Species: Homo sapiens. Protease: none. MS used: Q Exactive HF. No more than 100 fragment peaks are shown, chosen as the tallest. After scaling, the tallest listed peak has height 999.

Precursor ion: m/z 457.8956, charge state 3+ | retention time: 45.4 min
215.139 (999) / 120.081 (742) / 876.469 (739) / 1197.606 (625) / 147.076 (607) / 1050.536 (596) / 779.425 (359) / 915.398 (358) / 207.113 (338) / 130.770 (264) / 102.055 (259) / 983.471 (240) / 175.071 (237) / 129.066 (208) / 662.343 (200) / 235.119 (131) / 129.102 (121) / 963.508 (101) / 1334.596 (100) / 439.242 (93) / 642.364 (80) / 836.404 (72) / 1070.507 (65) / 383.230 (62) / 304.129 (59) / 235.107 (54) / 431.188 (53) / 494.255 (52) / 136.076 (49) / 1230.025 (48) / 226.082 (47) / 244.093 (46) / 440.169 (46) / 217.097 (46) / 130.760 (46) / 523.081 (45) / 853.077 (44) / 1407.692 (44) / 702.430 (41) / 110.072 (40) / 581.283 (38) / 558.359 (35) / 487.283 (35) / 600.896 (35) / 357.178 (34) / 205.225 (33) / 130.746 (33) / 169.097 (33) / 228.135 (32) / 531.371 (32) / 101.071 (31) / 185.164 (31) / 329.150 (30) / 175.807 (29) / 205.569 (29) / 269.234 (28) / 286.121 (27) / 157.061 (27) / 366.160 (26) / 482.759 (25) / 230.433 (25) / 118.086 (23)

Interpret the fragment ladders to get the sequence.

Precursor m/z 457.8956, charge 3+, neutral mass 1370.665 Da.

y ladder from the C-terminus, baseline water + proton = 19.018:
y1 118.086: +99.068 = V
y2 215.139: +97.053 = P
y4 383.230: +168.091 = a gap consistent with A + P
y6 642.364: +259.134 = a gap consistent with K + M
y7 779.425: +137.061 = H
y8 876.469: +97.044 = P
y9 963.508: +87.039 = S
y10 1050.536: +87.028 = S
y11 1197.606: +147.070 = F
Step from the final y ion to the whole peptide (MH+): 174.07 = a gap consistent with A + C, or S + S

Putting the steps together: [174.07]FSSPH[259.134][168.091]PV. This is not a full sequence.

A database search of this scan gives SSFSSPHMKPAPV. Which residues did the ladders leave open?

SS accounts for the 174.07 gap (calc. 174.064).
MK accounts for the 259.134 gap (calc. 259.135).
PA accounts for the 168.091 gap (calc. 168.090).
Its calculated mass is 1370.665 Da, and the precursor gives 1370.665.

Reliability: very high
Fragment annotation: 110.07 imm. H, 118.09 y1+, 120.08 imm. F, 147.08 a2+, 157.06 b2-H2O+, 169.10 internal PA, 175.07 b2+, 207.11 internal SF-CO, 215.14 y2+, 217.10 internal SF-H2O, 235.11 internal SF, 235.12 internal PH, 304.13 b3-H2O+, 366.16 internal PHM, 383.23 y4+, 494.26 internal PHMK, 642.36 y6+, 662.34 internal PHMKPA, 779.43 y7+, 876.47 y8+, 963.51 y9+, 1050.54 y10+, 1197.61 y11+